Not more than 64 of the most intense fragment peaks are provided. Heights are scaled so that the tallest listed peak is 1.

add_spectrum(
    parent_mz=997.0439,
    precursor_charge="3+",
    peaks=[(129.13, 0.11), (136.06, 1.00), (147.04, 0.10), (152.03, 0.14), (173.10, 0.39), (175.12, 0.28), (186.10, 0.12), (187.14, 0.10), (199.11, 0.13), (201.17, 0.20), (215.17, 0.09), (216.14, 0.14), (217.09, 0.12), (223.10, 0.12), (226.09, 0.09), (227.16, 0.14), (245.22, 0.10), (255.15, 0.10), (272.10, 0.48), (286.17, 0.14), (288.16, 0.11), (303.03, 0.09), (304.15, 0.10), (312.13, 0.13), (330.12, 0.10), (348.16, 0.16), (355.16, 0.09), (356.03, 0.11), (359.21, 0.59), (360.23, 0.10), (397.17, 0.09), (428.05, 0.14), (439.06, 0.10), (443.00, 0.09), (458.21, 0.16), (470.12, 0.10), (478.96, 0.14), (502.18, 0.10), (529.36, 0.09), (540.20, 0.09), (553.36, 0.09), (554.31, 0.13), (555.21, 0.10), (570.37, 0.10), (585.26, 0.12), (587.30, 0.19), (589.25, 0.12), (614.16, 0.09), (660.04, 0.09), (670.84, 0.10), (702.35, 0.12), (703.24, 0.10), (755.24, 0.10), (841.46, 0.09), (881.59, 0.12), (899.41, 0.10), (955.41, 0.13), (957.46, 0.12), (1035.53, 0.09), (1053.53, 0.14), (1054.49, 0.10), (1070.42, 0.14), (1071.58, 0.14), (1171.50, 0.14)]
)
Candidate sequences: none found
Precursor neutral mass: 2988.110 Da

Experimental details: Organism of origin: Mus musculus. Acquisition instrument: Orbitrap Fusion Lumos. Expect fragment mass errors of up to 0.5 m/z.